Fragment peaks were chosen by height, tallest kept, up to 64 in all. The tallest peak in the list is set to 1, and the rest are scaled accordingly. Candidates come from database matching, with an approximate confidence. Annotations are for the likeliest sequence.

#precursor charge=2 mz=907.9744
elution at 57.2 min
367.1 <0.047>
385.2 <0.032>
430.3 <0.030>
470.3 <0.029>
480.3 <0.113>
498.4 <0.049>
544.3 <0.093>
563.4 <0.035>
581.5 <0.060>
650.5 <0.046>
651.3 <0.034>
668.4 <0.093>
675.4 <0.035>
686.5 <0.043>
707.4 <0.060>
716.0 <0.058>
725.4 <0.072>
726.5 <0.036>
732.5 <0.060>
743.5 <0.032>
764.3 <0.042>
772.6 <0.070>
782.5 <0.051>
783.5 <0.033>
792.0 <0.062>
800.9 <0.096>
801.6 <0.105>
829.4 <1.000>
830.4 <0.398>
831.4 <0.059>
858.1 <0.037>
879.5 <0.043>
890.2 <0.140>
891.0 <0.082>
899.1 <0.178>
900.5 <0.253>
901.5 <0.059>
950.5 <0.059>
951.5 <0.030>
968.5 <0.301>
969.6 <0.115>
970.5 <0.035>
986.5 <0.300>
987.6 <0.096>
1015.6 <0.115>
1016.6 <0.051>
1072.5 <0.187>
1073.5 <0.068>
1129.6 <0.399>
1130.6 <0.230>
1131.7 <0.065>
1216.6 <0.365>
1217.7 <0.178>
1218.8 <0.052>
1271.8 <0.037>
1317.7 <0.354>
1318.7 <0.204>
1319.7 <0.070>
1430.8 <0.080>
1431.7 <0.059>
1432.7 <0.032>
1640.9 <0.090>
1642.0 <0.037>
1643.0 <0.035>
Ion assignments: b4-H2O (367.1), b4 (385.2), y4 (430.3), a5 (470.3), b5-H2O (480.3), b5 (498.4), y5 (544.3), b6-H2O (581.5), b7-H2O (668.4), y6 (675.4), b7 (686.5), y15++ (716.0), b8-H2O (725.4), y7 (732.5), b8 (743.5), b9-H2O (782.5), b9-H2O isotope (783.5), y17++ (800.9), y8 (829.4), y8 isotope (830.4), precursor-H2O++ (899.1), y9 (900.5), y9 isotope (901.5), b11-H2O (968.5), b11-H2O isotope (969.6), b11 (986.5), b11 isotope (987.6), y10 (1015.6), y10 isotope (1016.6), y11 (1072.5), y11 isotope (1073.5), y12 (1129.6), y12 isotope (1130.6), y13 (1216.6), y13 isotope (1217.7), b14 (1271.8), y14 (1317.7), y14 isotope (1318.7), y15 (1430.8), y15 isotope (1431.7), b18 (1640.9), b18 isotope (1642.0)
Matches:
1. TIGLLTSGGDAPGMNAAIR, 0.99
Modifications: none
Chemical formula: C76H131N23O26S
Monoisotopic mass: 1813.9356 Da
Source protein: ATP-dependent 6-phosphofructokinase (pfkA, Q180P4)
Protein positions: 3-21
Precursor neutral mass: 1813.934 Da

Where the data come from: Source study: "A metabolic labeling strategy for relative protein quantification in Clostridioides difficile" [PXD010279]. Sampled organism(s): Clostridioides difficile 630. Conditions of this sample: strain: 630Δerm; material: cells; extract: cytosolic protein fraction; medium: brain heart infusion (BHI) complex medium; time: late exponential phase; internal standard: 15N-labelled cells grown on 15N-CDCM. Digestion of the proteins employed trypsin. Note that the data were acquired on LTQ Orbitrap Velos with CID fragmentation. Low-resolution MS/MS; allow 0.5 m/z on fragment masses.